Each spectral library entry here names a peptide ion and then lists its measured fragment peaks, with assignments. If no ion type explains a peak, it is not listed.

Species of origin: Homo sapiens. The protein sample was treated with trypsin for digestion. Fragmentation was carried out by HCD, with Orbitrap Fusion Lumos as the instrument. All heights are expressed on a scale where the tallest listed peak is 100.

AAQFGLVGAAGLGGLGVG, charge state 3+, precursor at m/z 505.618
* 143.082 <30> b2
* 157.097 <30> y2-H2O
* 175.108 <27> y2
* 232.128 <19> y3
* 271.141 <50> b3
* 418.208 <18> b4
* 475.232 <54> b5
* 560.322 <28> a6
* 571.291 <19> b6-NH3
* 588.316 <100> b6
* 687.387 <46> b7
* 726.393 <18> b8-H2O
* 744.406 <57> b8
* 815.443 <45> b9
* 943.503 <63> b11
* 1152.628 <16> b14-H2O
* 1170.628 <36> b14
Confidence in the match: 99%

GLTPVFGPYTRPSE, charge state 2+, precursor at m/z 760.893
* 136.076 <12> Imm-Y
* 143.119 <23> a2
* 171.114 <18> b2
* 254.151 <12> b3-H2O
* 272.163 <9> b3
* 314.138 <8> y3-H2O
* 318.146 <6> int(GPY)
* 344.199 <6> int(PVF)
* 401.222 <5> int(PVFG)
* 425.212 <8> y7^2+
* 589.299 <7> y5
* 625.318 <11> y11^2+
* 849.414 <40> y7
* 906.436 <76> y8
* 1053.504 <100> y9
* 1152.572 <20> y10
* 1249.624 <48> y11
Confidence in the match: 99%

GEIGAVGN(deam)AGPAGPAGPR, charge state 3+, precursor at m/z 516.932
* 141.103 <9> int(PA-CO)
* 143.119 <6> int(IG-CO)
* 155.082 <11> int(GP)
* 159.077 <21> a2
* 169.098 <9> int(PA)
* 171.114 <10> int(IG)
* 175.120 <8> y1
* 187.072 <30> b2
* 226.120 <13> int(AGP)
* 228.136 <6> int(GAV)
* 242.151 <12> int(IGA)
* 244.094 <7> int(GN(deam)A)
* 249.147 <21> y5^2+
* 255.146 <6> y2-NH3
* 272.126 <11> int(VGN(deam))
* 272.172 <5> y2
* 277.658 <5> y6^2+
* 283.142 <5> int(GPAG)
* 285.158 <4> int(GAVG)
* 297.158 <4> int(AGPA)
* 300.157 <6> b3
* 301.116 <7> int(GN(deam)AG)
* 312.167 <7> y3-NH3
* 329.194 <19> y3
* 343.163 <4> int(AVGN(deam))
* 357.180 <5> b4
* 361.703 <40> y8^2+
* 390.214 <10> y9^2+
* 400.231 <24> y4
* 428.216 <10> b5
* 480.259 <4> y5-NH3
* 497.286 <71> y5
* 527.285 <6> b6
* 537.281 <5> y6-NH3
* 554.308 <100> y6
* 584.308 <3> b7
* 625.343 <55> y7
* 699.335 <6> b8
* 722.398 <73> y8
* 779.419 <57> y9
* 809.386 <8> b10-H2O
* 827.393 <12> b10
* 850.456 <26> y10
* 965.483 <11> y11
* 1022.504 <36> y12
Confidence in the match: 99%

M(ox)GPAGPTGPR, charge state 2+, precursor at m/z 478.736
* 112.087 <6> Imm-R-NH3
* 141.067 <23> b2-CH4SO
* 158.093 <11> y1-NH3
* 175.120 <42> y1
* 177.070 <32> a2
* 205.065 <23> b2
* 226.120 <17> int(GPA)
* 238.120 <21> b3-CH4SO
* 255.146 <16> y2-NH3
* 256.131 <7> int(GPT)
* 272.174 <6> y2
* 283.142 <10> int(GPAG)
* 302.119 <13> b3
* 312.170 <13> y3-NH3
* 319.175 <35> y7-H2O^2+
* 329.195 <12> y3
* 353.184 <6> int(PTGP)
* 366.180 <9> b5-CH4SO
* 376.708 <19> y8^2+
* 446.738 <17> p-CH4SO^2+
* 510.269 <8> y5-NH3
* 527.297 <46> y5
* 567.294 <10> y6-NH3
* 584.319 <100> y6
* 655.356 <70> y7
* 752.410 <60> y8
* 809.430 <37> y9
Confidence in the match: 99%

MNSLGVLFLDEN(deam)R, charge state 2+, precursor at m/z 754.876
* 175.119 <30> y1
* 246.091 <30> b2
* 290.148 <9> y2
* 315.114 <25> b3-H2O
* 333.124 <27> b3
* 419.191 <19> y3
* 454.232 <78> y7^2+
* 534.220 <18> y4
* 647.304 <19> y5
* 794.375 <50> y6
* 907.461 <82> y7
* 1006.528 <22> y8
* 1063.551 <100> y9
* 1176.635 <23> y10
* 1263.671 <34> y11
* 1377.703 <8> y12
Confidence in the match: 99%